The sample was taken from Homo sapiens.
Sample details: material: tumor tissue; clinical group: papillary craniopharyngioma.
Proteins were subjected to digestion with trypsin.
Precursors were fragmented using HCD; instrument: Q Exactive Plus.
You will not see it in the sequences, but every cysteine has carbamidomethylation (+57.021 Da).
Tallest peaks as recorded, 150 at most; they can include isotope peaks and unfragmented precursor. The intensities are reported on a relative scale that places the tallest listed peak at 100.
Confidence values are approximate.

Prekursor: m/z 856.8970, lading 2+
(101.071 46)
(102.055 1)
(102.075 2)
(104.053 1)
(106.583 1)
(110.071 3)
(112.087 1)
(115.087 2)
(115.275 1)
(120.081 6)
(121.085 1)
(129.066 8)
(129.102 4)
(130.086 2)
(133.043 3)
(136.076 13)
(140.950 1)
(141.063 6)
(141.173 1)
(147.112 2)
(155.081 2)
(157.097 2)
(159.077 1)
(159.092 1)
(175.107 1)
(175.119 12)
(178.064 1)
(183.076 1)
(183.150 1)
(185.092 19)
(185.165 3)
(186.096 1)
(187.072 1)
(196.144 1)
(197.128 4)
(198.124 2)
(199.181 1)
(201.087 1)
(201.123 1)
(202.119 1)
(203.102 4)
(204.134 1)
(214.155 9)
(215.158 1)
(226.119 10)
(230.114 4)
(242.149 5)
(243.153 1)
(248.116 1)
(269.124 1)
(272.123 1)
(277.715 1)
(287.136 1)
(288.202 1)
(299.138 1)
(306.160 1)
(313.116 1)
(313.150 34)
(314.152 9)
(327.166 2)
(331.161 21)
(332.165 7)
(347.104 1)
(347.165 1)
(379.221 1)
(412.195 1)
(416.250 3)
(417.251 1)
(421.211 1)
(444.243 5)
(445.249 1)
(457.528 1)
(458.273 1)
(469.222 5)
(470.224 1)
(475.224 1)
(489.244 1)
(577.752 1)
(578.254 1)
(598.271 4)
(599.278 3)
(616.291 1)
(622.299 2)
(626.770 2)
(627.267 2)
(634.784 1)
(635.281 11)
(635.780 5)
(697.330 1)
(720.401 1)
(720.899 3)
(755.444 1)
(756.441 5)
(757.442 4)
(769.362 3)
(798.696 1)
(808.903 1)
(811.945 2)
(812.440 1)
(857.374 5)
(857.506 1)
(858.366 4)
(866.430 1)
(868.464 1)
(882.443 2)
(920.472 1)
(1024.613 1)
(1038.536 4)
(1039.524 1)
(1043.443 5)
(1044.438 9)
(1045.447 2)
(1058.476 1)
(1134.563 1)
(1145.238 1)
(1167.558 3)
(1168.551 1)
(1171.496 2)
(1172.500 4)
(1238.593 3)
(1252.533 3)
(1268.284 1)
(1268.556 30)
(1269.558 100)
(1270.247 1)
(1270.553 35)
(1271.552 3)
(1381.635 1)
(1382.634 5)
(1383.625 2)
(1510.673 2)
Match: TTQIPQ[Deamidated]WCVEYMR
Posterior probability: 80%
Other contenders: TTQIPQWCVEYMR via the M+1 peak [15%]
Source protein: ATP-dependent RNA helicase DHX15 (DHX15, O43143)
Position in protein: 167-179
Species: Homo sapiens
Precursor neutral mass: 1711.779 Da
Assigned peaks for the first candidate:
y_1	175.119
y_2	306.160
y_3	469.222
y_4	598.271
y_5	697.330
y_7	1043.443
y_8	1172.500
y_9	1269.558
y_9(2+)	635.281
y_10	1382.634
y_11	1510.673
b_2	203.102
b_3	331.161
b_4	444.243
y_8-18(2+)	577.752
y_9-17	1252.533
y_9-17(2+)	626.770
b_2-18	185.092
b_3-18	313.150
a_2	175.107
a_4	416.250
internal TQ-28	202.119
internal QI-28	214.155
internal TQ	230.114
internal QI	242.149
immonium Q	101.071
immonium E	102.055
immonium M	104.053
immonium R-17	112.087
immonium C(cam)	133.043
immonium Y	136.076
immonium W	159.092
immonium Q iso1	102.075
b_2-18 iso1	186.096
internal QI-28 iso1	215.158
internal QI iso1	243.153
b_3-18 iso1	314.152
b_3 iso1	332.165
a_4 iso1	417.251
b_4 iso1	445.249
y_3 iso1	470.224
y_8-18(2+) iso1	578.254
y_4 iso1	599.278
y_9-17(2+) iso1	627.267
y_9(2+) iso1	635.780
y_9 iso1	1270.553
y_9 iso2	1271.552